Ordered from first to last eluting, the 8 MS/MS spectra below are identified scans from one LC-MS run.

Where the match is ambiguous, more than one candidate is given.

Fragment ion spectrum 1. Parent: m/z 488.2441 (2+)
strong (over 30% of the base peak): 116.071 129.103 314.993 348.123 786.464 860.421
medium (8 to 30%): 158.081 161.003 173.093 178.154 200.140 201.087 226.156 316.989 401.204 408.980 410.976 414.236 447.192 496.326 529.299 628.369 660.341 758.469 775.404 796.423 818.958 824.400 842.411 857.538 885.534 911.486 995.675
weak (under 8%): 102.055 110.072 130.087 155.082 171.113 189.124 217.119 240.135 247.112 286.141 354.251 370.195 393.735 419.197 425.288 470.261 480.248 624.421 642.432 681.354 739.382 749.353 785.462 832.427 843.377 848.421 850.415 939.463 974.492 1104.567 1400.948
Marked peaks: 116.071 (y1), 217.119 (y2), 401.204 (y4), 529.299 (y5), 628.369 (y6), 775.404 (y7), 201.087 (b2), 348.123 (b3), 447.192 (b4), 860.421 (b8), 286.141 (y3-H2O), 796.423 (b8-CH4SO), 842.411 (b8-H2O), 173.093 (a2), 419.197 (a4), 832.427 (a8), 414.236 (int KPST), 102.055 (E immonium)
Peptide call: AEM(+15.99)VKPSTP [near certain, 99%]
Modified residues: oxidation on M3
Elemental formula: C41H70N10O15S
Calculated monoisotopic mass: 974.4743 Da
Precursor mass error: -0.7 ppm

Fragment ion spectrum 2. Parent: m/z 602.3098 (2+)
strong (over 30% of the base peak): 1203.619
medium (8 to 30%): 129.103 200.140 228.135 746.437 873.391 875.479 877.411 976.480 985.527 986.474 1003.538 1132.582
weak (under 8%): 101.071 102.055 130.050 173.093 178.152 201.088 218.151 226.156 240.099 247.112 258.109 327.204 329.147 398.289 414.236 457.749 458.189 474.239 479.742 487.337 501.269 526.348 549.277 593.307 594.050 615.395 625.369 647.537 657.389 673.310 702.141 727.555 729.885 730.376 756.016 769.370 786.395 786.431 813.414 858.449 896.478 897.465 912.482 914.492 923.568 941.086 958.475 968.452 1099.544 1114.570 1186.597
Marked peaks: 218.151 (y2), 487.337 (y4), 615.395 (y5), 746.437 (y6), 875.479 (y7), 1003.538 (y8), 1132.582 (y9), 201.088 (b2), 329.147 (b3), 458.189 (b4), 873.391 (b7), 986.474 (b8), 1114.570 (b9), 200.140 (y2-H2O), 858.449 (y7-NH3), 985.527 (y8-H2O), 549.277 (b9-NH3^2), 173.093 (a2), 958.475 (a8), 593.307 (precursor-H2O^2), 1203.619 (precursor), 398.289 (int RIK), 526.348 (int QRIK), 101.071 (Q immonium), 102.055 (E immonium)
Peptide call: AEQEMQRIKA [near certain, 99%]
Modified residues: none
Elemental formula: C49H86N16O17S
Calculated monoisotopic mass: 1202.6078 Da
Precursor mass error: -2.2 ppm

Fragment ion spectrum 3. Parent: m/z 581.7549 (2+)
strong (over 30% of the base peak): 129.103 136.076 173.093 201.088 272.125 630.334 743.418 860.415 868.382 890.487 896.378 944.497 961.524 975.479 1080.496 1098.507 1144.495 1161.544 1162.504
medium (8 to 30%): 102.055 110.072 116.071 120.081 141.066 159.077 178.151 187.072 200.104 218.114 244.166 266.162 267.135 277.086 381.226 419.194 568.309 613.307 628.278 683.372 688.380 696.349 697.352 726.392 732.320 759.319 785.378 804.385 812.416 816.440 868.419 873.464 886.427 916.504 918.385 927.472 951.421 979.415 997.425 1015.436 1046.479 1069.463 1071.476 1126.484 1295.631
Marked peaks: 267.135 (y2), 785.378 (y6), 886.427 (y7), 277.086 (b2), 628.278 (b5), 759.319 (b6), 896.378 (b7), 997.425 (b8), 868.419 (y7-H2O), 979.415 (b8-H2O), 868.382 (a7), 1162.504 (precursor), 102.055 (E immonium), 110.072 (H immonium), 120.081 (F immonium)
Peptide call: M(+15.99)ETHIMHTF [very likely, 90%]
Modified residues: oxidation on M1
Elemental formula: C50H75N13O15S2
Calculated monoisotopic mass: 1161.4947 Da
Precursor mass error: +0.5 ppm
Further peaks fit a co-eluting peptide: AEAFLRQQQA [z=2] - 201.088 (b2), 218.114 (y2), 272.125 (b3), 419.194 (b4), 630.334 (y5), 688.380 (b6), 743.418 (y6), 816.440 (b7), 890.487 (y7), 944.497 (b8), 961.524 (y8)

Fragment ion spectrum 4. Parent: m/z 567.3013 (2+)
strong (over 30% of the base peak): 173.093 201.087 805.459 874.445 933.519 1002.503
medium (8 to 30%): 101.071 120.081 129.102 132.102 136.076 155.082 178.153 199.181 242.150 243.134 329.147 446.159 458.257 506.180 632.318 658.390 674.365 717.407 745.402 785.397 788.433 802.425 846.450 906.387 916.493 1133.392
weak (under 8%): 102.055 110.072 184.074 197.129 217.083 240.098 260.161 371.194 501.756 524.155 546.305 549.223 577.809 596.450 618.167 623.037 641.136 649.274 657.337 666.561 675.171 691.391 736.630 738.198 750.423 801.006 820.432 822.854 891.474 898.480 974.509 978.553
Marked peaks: 132.102 (y1), 260.161 (y2), 658.390 (y5), 805.459 (y6), 933.519 (y7), 201.087 (b2), 329.147 (b3), 632.318 (b5), 745.402 (b6), 874.445 (b7), 1002.503 (b8), 501.756 (b8^2), 242.150 (y2-H2O), 243.134 (y2-NH3), 371.194 (y3-H2O), 788.433 (y6-NH3), 916.493 (y7-NH3), 458.257 (y7-H2O^2), 173.093 (a2), 717.407 (a6), 846.450 (a7), 974.509 (a8), 546.305 (int FRLE), 101.071 (Q immonium), 102.055 (E immonium), 120.081 (F immonium)
Peptide call: AEQFRLEQI [near certain, 99%]
Modified residues: none
Elemental formula: C50H80N14O16
Calculated monoisotopic mass: 1132.5877 Da
Precursor mass error: +0.3 ppm

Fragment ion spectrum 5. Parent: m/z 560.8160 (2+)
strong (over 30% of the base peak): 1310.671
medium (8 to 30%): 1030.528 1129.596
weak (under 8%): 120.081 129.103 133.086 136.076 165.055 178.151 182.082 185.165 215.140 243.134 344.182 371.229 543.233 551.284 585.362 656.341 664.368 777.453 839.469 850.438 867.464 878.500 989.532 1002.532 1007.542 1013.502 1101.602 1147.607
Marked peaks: 551.284 (y4), 664.368 (y5), 777.453 (y6), 878.500 (y7), 1007.542 (y8), 243.134 (b2), 344.182 (b3), 989.532 (y8-H2O), 215.140 (a2), 120.081 (F immonium)
Peptide call: IETIIKEQF [very likely, 90%]
Modified residues: none
Elemental formula: C52H85N11O16
Calculated monoisotopic mass: 1119.6176 Da
Precursor mass error: -0.1 ppm

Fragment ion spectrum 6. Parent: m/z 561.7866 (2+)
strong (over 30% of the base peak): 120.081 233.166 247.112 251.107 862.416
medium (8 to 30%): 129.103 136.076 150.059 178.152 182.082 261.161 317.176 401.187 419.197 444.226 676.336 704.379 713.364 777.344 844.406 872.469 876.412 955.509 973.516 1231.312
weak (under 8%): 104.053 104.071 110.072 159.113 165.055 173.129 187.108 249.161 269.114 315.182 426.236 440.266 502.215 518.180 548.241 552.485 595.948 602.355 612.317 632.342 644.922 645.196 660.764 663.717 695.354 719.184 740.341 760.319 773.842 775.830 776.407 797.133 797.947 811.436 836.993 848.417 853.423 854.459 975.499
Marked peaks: 150.059 (y1), 251.107 (y2), 419.197 (y4), 548.241 (y5), 676.336 (y6), 862.416 (y7), 975.499 (y8), 261.161 (b2), 704.379 (b5), 872.469 (b7), 973.516 (b8), 401.187 (y4-H2O), 844.406 (y7-H2O), 854.459 (b7-H2O), 955.509 (b8-H2O), 233.166 (a2), 315.182 (int WK), 426.236 (int KEPA), 444.226 (int WKE), 104.053 (M immonium), 120.081 (F immonium)
Peptide call: FLWKEPATM [near certain, 99%]
Modified residues: none
Elemental formula: C54H79N11O13S
Calculated monoisotopic mass: 1121.5580 Da
Precursor mass error: +0.6 ppm

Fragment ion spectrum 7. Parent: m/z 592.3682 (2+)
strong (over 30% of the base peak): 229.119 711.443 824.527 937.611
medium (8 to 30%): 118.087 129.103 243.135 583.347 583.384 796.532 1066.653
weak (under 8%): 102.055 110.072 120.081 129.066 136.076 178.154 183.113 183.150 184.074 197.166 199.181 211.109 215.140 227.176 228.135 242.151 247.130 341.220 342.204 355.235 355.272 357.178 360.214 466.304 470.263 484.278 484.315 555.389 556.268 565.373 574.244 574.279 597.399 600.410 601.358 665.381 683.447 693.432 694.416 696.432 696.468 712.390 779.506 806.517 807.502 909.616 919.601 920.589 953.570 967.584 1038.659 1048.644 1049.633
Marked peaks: 118.087 (y1), 247.130 (y2), 360.214 (y3), 601.358 (y5), 355.272 (b3), 484.315 (b4), 583.384 (b5), 711.443 (b6), 824.527 (b7), 937.611 (b8), 1066.653 (b9), 229.119 (y2-H2O), 342.204 (y3-H2O), 583.347 (y5-H2O), 466.304 (b4-H2O), 565.373 (b5-H2O), 693.432 (b6-H2O), 694.416 (b6-NH3), 806.517 (b7-H2O), 807.502 (b7-NH3), 919.601 (b8-H2O), 920.589 (b8-NH3), 1048.644 (b9-H2O), 1049.633 (b9-NH3), 555.389 (a5), 683.447 (a6), 796.532 (a7), 909.616 (a8), 1038.659 (a9), 199.181 (int LL-CO), 215.140 (int LE-CO), 227.176 (int LL), 228.135 (int VQ), 242.151 (int QI), 243.135 (int LE), 341.220 (int VQI), 355.235 (int QIL), 357.178 (int EVQ), 470.263 (int LEVQ), 484.278 (int QILE), 102.055 (E immonium)
Peptide call: KLLEVQILEV [near certain, 99%]
Modified residues: none
Elemental formula: C55H98N12O16
Calculated monoisotopic mass: 1182.7224 Da
Precursor mass error: -0.4 ppm

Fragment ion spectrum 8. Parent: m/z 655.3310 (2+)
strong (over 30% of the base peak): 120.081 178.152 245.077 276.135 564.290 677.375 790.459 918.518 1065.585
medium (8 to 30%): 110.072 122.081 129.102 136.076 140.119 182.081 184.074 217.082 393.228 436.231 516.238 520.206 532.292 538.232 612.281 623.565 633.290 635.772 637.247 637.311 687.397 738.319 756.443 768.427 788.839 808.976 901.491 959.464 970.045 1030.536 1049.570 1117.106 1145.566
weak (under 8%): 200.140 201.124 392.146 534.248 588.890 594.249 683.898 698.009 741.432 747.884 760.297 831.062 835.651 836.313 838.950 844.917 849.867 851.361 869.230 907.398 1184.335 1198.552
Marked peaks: 436.231 (y3), 564.290 (y4), 677.375 (y5), 790.459 (y6), 918.518 (y7), 1065.585 (y8), 245.077 (b2), 392.146 (b3), 520.206 (b4), 633.290 (b5), 1030.536 (b8), 901.491 (y7-NH3), 217.082 (a2), 276.135 (int FQ), 120.081 (F immonium)
Peptide call: DEFQLLQRNF [near certain, 99%]
Modified residues: none
Elemental formula: C59H88N16O18
Calculated monoisotopic mass: 1308.6463 Da
Precursor mass error: +0.9 ppm

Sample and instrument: Source species: Homo sapiens. Conditions of this sample: strain: HCT116; material: colon cancer cells. No protease digestion was performed before the peptides were measured. The measurements were made on Orbitrap Fusion Lumos.